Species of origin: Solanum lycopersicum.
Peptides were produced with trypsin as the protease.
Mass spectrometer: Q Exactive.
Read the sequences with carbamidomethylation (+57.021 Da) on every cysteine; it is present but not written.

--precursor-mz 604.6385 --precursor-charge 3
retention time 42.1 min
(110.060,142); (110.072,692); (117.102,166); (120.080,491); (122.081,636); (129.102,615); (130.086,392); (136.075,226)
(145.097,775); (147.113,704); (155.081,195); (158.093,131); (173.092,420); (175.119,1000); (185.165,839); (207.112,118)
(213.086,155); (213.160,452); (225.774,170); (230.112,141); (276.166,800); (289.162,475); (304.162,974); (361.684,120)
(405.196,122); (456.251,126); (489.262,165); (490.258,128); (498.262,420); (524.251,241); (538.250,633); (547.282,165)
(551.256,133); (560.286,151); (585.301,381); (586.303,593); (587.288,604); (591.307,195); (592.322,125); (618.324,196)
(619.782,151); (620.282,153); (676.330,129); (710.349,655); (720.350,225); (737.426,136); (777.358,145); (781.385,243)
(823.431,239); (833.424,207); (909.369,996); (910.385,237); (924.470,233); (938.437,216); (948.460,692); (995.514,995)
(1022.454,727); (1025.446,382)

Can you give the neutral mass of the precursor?
1810.894 Da, which is the difference m/z − 1.00728 multiplied by 3.

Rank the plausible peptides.
RGEIEHSEHYLSNLK (almost certain, 99%)

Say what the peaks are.
110.07: immonium H
129.10: y1-H2O
130.09: y1-NH3
136.08: immonium Y
147.11: y1
361.68: b6^2
405.20: b7^2
456.25: b4
538.25: b9^2
585.30: b5
619.78: b10^2
620.28: b10^2 iso1
676.33: b11^2
737.43: y6
938.44: b8

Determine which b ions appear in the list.
b4, b5, b6, b7, b8, b9, b10 and b11.

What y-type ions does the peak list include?
y1 and y6.

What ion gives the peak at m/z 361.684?
The peak at m/z 361.684 is the ion b6^2, which here means the first 6 residues (RGEIEH), charge 2+.

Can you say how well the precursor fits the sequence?
Calculation gives m/z 604.6393, hence an error of -1.4 ppm.